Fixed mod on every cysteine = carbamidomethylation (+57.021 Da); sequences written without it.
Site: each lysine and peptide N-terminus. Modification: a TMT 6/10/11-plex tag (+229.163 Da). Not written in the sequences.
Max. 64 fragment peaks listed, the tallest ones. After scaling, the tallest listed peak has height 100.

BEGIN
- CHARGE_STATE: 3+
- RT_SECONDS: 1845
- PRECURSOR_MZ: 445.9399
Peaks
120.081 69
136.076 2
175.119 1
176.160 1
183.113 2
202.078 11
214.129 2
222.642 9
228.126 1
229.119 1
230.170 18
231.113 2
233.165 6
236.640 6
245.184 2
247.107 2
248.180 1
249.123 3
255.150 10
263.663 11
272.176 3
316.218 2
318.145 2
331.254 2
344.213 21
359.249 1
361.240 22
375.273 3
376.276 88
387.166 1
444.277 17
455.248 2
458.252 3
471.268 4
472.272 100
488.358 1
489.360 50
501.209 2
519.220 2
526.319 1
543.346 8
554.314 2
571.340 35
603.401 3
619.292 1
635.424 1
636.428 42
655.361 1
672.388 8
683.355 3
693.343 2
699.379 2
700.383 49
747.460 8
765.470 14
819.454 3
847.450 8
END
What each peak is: y1 +K (376.276), y2 +L (489.360), y2++ (245.184), y3 +F (636.428), y4 +E (765.470), b1 +N (344.213), b3 +LN (571.340), b4 +E (700.383), b5 +F (847.450), y1-NH3 (359.249), y4-H2O (747.460), b3-NH3 (554.314), b4-NH3 (683.355), a1 (316.218), a3 (543.346), a4 (672.388), a5 (819.454), immonium F (120.081), whole tag (230.170)
Candidate peptides: {"NLNEFLK": "95%"}
Molecular formula: C56[13C]8H104N12[15N]2O16 | Calculated monoisotopic mass: 1334.7964 Da | Precursor error: +1.1 ppm | Explained intensity: 64% | Backbone bonds with an ion: 5 of 6 | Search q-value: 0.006 | Protein match: Lipoprotein (EU348_16145, A0A411DQL5) | Position in protein: 33-39 | Measured neutral mass: 1334.798 Da | Residues whose order the peaks leave open: L2-N3

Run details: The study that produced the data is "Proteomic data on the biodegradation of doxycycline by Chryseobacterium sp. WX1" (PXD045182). The sample material stems from Chryseobacterium sp. P567. Recorded for this sample: strain: WX1; material: cells; time: 24 h; medium: doxycycline degradation medium. Proteins were cut into peptides with trypsin. Which instrument and fragmentation? Orbitrap Exploris 480 and HCD.